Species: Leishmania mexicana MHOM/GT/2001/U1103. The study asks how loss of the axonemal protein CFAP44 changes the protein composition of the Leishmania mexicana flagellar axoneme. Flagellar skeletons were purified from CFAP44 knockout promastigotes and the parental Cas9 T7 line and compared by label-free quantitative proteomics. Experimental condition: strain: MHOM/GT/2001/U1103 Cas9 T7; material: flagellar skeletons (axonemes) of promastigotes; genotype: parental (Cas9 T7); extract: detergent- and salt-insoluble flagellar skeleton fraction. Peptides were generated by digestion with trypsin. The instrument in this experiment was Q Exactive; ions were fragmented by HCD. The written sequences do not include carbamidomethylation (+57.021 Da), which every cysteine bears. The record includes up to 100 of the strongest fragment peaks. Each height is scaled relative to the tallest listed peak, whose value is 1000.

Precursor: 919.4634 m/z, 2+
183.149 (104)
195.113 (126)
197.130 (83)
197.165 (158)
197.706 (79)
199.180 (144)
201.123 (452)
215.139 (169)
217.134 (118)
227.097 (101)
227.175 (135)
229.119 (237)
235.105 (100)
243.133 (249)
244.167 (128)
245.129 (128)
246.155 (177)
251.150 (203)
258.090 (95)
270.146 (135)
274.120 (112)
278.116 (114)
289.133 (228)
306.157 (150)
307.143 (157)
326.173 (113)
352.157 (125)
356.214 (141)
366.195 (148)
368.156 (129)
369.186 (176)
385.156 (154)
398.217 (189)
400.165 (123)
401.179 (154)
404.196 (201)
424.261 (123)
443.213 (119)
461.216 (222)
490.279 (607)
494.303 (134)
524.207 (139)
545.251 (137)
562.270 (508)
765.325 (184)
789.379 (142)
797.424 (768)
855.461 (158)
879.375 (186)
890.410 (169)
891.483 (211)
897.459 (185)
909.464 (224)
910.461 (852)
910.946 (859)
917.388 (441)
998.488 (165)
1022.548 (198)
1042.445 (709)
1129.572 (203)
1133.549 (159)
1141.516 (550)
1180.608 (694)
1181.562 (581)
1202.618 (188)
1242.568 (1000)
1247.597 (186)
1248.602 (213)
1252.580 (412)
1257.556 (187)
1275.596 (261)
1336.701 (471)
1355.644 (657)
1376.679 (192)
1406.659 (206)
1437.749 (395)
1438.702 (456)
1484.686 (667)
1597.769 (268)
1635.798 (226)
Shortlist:
  EDRTGVGTLSLFGAQMR	0.99
Chemical formula: C77H128N24O26S
Precursor error: -1.6 ppm
Explained intensity: 28%
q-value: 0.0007
Species: Leishmania mexicana
Residues whose order the peaks leave open: E1-D2, G5-V6, G7-T8, S10-L11, G13-Q15, M16-R17
Peak annotations:
- y2-17, 289.133
- y2, 306.157
- b3, 401.179
- y5-17, 545.251
- y5, 562.270
- y15^2+, 797.424
- y8, 909.464
- precursor-18^2+, 910.461
- precursor-17^2+, 910.946
- b10-18, 998.488
- y9, 1022.548
- b11, 1129.572
- y11, 1180.608
- y13, 1336.701
- y14, 1437.749
Another precursor seems to contribute: KLLELTVYNCDLAMR, charge 2, m/z 919.98; its peaks: y4 490.279, y7 879.375, y8 1042.445, y9 1141.516, y11 1355.644, y12 1484.686, y13 1597.769